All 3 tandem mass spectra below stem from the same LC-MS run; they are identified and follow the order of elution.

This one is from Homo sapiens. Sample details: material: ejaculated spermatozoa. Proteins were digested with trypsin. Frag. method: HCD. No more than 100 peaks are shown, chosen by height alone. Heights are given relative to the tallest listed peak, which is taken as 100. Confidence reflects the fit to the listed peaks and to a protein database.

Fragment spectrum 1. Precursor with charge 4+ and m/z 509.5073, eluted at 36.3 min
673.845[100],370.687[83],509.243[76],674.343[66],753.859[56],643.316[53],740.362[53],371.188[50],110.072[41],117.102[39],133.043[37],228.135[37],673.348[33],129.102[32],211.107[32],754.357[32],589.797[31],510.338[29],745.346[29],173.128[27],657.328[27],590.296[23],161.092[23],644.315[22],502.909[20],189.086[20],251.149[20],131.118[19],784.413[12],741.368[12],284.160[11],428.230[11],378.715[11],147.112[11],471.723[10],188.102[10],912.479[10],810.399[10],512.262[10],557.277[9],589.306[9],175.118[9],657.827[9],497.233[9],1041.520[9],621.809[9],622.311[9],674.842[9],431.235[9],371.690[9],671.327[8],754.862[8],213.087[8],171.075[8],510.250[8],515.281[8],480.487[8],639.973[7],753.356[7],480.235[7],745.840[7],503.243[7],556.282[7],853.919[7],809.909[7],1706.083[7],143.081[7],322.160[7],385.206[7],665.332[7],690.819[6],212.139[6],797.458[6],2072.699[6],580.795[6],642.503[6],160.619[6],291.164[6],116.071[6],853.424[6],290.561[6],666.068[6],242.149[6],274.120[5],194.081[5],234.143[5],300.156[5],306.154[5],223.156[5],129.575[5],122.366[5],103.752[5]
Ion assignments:
147.112  y1 +K
234.143  y2 +S
291.164  y3 +G
428.230  y4 +H
556.282  y5 +Q
797.458  y7 +KL
912.479  y8 +D
1041.520  y9 +Q(deam)
589.797  y10++ +H
673.845  y12++ +PA
753.859  y13++ +C(cam)
502.909  y13+++
810.399  y14++ +L
853.919  y15++ +S
228.135  b2 +VQ
740.362  b13++
129.102  y1-H2O
580.795  y10-H2O++
665.332  y12-NH3++
745.346  y13-NH3++
211.107  b2-NH3
512.262  b5-NH3
671.327  b6-H2O
161.092  internal TS-CO
171.075  internal TS-H2O
189.086  internal TS
242.149  internal LQ
274.120  internal LC(cam)
306.154  internal PAH
110.072  imm H
133.043  imm C(cam)
503.243  y13+++ isotope
590.296  y10++ isotope
674.343  y12++ isotope
674.842  y12++ 2nd isotope
754.357  y13++ isotope
754.862  y13++ 2nd isotope
Best match: VQTSLC(cam)PAHQ(deam)DKLQHGSK (very strong, 99%)
Monoisotopic mass: 2033.9953 Da

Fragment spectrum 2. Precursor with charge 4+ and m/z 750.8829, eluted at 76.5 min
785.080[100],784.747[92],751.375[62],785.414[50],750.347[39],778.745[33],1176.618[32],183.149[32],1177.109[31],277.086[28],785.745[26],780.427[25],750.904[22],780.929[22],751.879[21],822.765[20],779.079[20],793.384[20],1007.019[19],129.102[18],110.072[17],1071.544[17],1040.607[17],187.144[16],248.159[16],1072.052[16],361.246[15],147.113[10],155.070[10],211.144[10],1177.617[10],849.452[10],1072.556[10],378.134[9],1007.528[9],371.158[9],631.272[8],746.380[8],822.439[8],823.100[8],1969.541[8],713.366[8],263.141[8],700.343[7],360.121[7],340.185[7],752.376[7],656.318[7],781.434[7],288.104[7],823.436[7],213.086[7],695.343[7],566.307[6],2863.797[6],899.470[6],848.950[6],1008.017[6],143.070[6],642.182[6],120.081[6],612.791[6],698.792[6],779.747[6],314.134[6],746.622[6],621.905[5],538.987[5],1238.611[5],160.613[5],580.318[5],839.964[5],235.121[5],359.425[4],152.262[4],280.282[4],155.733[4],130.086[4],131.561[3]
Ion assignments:
147.113  y1 +K
248.159  y2 +T
361.246  y3 +L
1040.607  y9
780.427  y14++
848.950  y15++ +H
566.307  y15+++
899.470  y16++ +T
1007.019  y18++ +SQ
1071.544  y19++ +E
1176.618  y21++ +PL
784.747  y21+++
822.439  y22+++ +L
129.102  y1-H2O
130.086  y1-NH3
839.964  y15-H2O++
288.104  b3-H2O
371.158  b4-CH4SO
631.272  b6-H2O
746.380  prec-H2O++++
746.622  prec-NH3++++
183.149  internal LP-CO
211.144  internal LP
277.086  internal M(ox)E
340.185  internal PLE
360.121  internal TM(ox)E-H2O
378.134  internal TM(ox)E
656.318  internal PLESQT
110.072  imm H
780.929  y14++ isotope
781.434  y14++ 2nd isotope
785.080  y21+++ isotope
785.414  y21+++ 2nd isotope
785.745  y21+++ 3rd isotope
849.452  y15++ isotope
1007.528  y18++ isotope
1072.052  y19++ isotope
1072.556  y19++ 2nd isotope
Best match: GTM(ox)ETLPLESQTHPTSPHSLQTHILTK (strong, 90%)
Monoisotopic mass: 2999.5022 Da

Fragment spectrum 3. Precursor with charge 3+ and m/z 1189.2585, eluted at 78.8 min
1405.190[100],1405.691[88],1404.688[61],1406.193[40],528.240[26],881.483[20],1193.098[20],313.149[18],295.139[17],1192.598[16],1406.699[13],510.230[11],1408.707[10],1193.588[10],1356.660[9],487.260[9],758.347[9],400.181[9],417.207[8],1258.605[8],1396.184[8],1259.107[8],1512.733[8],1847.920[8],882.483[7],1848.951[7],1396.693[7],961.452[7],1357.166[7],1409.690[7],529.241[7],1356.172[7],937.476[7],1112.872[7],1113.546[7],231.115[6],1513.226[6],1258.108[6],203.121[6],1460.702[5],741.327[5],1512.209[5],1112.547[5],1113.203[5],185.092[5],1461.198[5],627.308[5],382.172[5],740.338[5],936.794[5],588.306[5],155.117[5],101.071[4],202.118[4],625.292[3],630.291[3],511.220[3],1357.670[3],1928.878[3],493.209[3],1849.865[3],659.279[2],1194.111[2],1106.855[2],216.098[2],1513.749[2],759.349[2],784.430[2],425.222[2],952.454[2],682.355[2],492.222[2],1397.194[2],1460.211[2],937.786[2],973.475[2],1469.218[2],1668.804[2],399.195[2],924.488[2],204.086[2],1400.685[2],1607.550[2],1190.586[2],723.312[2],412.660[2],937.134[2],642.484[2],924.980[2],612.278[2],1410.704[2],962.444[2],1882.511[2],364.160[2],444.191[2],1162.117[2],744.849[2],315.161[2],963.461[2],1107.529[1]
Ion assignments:
487.260  y4
588.306  y5 +T
784.430  y7 +PV
881.483  y8 +P
1408.707  y13
924.488  y17++
1192.598  y22++
1258.108  y23++ +M
1356.172  y25++ +PV
1404.688  y26++ +P
1112.547  y31+++
231.115  b2 +VM
630.291  b6
758.347  b7 +Q
952.454  b9 +PP
1396.184  y26-NH3++
1460.211  y27-NH3++
612.278  b6-H2O
740.338  b7-H2O
741.327  b7-NH3
963.461  b18-H2O++
203.121  a2
185.092  internal PS
216.098  internal SQ
295.139  internal PSQ-H2O
313.149  internal PSQ
400.181  internal PSQS
425.222  internal PPVM
444.191  internal MPSQ
528.240  internal PSQSQ
625.292  internal PSQSQP
101.071  imm Q
529.241  internal PSQSQ isotope
759.349  b7 isotope
882.483  y8 isotope
1112.872  y31+++ isotope
1113.203  y31+++ 2nd isotope
1113.546  y31+++ 3rd isotope
1193.098  y22++ isotope
1258.605  y23++ isotope
1259.107  y23++ 2nd isotope
1396.693  y26-NH3++ isotope
1397.194  y26-NH3++ 2nd isotope
1405.190  y26++ isotope
1405.691  y26++ 2nd isotope
1406.193  y26++ 3rd isotope
1460.702  y27-NH3++ isotope
1461.198  y27-NH3++ 2nd isotope
Best match: VMPSQSQPPVMPSQSHPQLTPSQSQPPVTPSQR (strong, 90%)
Monoisotopic mass: 3564.7453 Da